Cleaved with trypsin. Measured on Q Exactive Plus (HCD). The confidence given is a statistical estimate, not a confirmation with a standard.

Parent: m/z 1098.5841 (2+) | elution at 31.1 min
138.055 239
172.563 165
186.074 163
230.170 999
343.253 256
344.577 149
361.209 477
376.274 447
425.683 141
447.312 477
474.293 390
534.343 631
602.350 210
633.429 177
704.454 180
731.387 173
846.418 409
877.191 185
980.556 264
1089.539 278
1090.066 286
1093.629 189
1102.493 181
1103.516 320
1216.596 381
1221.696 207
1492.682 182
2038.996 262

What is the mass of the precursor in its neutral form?
2195.154 Da. Working: subtract the proton mass 1.00728 from the m/z, then multiply by 2.

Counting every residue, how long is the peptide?
Length: 15 residues.

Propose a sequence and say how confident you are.
1) (tmt)-MIQEDEQIFEAVSAK(tmt) (confidence 0.99)

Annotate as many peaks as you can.
230.170: tag ion
361.209: b1
376.274: y1
447.312: y2
474.293: b2
534.343: y3
602.350: b3
731.387: b4
846.418: b5
980.556: y7
1090.066: precursor-NH3 2+
1103.516: b7
1216.596: b8
1221.696: y9

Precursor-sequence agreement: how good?
Against the calculated m/z of 1098.5848, the error is -0.6 ppm.